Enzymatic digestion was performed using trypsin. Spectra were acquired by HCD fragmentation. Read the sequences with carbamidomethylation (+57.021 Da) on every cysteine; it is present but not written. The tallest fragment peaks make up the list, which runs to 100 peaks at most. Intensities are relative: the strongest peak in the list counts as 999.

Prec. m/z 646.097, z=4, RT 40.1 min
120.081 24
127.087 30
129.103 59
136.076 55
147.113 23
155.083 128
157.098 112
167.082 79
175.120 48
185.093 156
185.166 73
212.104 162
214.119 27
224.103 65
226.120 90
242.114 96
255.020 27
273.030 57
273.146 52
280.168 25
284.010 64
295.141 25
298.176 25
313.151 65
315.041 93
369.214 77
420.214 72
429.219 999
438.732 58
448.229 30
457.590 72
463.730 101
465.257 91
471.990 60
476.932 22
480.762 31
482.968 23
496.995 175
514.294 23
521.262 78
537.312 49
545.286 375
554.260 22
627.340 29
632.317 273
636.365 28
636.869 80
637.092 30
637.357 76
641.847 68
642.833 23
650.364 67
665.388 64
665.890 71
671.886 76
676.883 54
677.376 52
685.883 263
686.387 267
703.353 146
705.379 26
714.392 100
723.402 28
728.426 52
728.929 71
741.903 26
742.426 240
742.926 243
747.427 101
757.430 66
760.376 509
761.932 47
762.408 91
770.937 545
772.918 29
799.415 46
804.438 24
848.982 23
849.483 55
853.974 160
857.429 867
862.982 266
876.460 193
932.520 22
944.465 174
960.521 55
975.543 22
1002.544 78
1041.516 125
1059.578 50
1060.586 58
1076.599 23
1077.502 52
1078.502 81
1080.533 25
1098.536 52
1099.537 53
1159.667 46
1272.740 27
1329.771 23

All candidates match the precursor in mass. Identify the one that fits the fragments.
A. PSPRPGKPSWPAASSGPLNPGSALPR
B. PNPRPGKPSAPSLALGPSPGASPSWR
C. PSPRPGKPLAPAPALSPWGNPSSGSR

Candidate B. How many b and y ions does each candidate match? 2 for A, 25 for B and 2 for C.

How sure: very high
Fragment matches:
- y1, 175.120
- y3, 448.229
- y4, 545.286
- y4++, 273.146
- y5, 632.317
- y6, 703.353
- y7, 760.376
- y8, 857.429
- y8++, 429.219
- y9, 944.465
- y10, 1041.516
- y10++, 521.262
- y11, 1098.536
- b2, 212.104
- b4, 465.257
- b7, 747.427
- b10, 1002.544
- b13++, 650.364
- b14++, 685.883
- b14+++, 457.590
- b15++, 742.426
- b16++, 770.937
- b16+++, 514.294
- b18++, 862.982
- b21++, 975.543
- y8-H2O++, 420.214
- y9-H2O++, 463.730
- y11-H2O, 1080.533
- b14-H2O++, 676.883
- b14-NH3++, 677.376
- b16-H2O++, 761.932
- b18-H2O++, 853.974
- parent-NH3++++, 641.847
- PG-CO internal, 127.087
- PG internal, 155.083
- PS-CO internal, 157.098
- PS-H2O internal, 167.082
- PS internal, 185.093
- GPS-H2O internal, 224.103
- PGA internal, 226.120
- GPS internal, 242.114
- PSL-H2O internal, 280.168
- PSL internal, 298.176
- SPGA internal, 313.151
- APSL internal, 369.214
- b14++ isotope, 686.387
- b15++ isotope, 742.926
- y11 isotope, 1099.537